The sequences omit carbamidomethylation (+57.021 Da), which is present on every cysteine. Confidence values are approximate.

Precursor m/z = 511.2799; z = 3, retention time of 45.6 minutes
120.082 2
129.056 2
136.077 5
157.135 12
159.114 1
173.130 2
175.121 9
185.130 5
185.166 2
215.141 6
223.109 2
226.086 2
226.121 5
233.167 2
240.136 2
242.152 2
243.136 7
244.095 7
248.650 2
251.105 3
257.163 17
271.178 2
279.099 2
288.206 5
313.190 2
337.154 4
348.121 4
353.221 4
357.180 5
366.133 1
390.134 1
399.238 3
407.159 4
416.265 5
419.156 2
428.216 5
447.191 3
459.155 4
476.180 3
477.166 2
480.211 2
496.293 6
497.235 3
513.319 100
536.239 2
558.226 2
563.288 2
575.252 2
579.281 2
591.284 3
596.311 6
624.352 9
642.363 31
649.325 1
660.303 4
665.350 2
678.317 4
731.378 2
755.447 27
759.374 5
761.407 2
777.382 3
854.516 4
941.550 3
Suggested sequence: ALQDYSVIEPQIR (confidence 99%)
Mods: none
Elemental formula: C68H110N18O22
Calculated monoisotopic mass: 1530.8042 Da
Explained intensity: 84%
From protein: Dynein axonemal assembly factor 11 (DNAAF11, Q86X45)
Observed mass: 1530.818 Da
Interpreted peaks: 513.319 -> y4 | 642.363 -> y5 | 755.447 -> y6 | 257.163 -> y4++ | 157.135 -> a2 | 175.121 -> y1 | 624.352 -> y5-H2O | 243.136 -> internal IE | 244.095 -> internal QD | 496.293 -> y4-NH3 | 215.141 -> internal IE-CO | 416.265 -> y3 | 759.374 -> b7-H2O | 185.130 -> b2 | 226.121 -> internal PQ | 357.180 -> internal LQD | 288.206 -> y2 | 136.077 -> Y immonium | 428.216 -> b4 | 348.121 -> internal DYS-H2O | 678.317 -> b6 | 660.303 -> b6-H2O | 407.159 -> internal QDY | 854.516 -> y7 | 777.382 -> b7 | 941.550 -> y8 | 591.284 -> b5 | 399.238 -> y3-NH3 | 251.105 -> internal YS | 242.152 -> internal LQ | 313.190 -> b3 | 563.288 -> a5 | 271.178 -> y2-NH3 | 248.650 -> y4-NH3++ | 223.109 -> internal YS-CO | 279.099 -> internal DY | 665.350 -> y11-H2O++ | 366.133 -> internal DYS

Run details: The sample comes from Homo sapiens. The peptides result from digestion with trypsin. The experiment used HCD for fragmentation.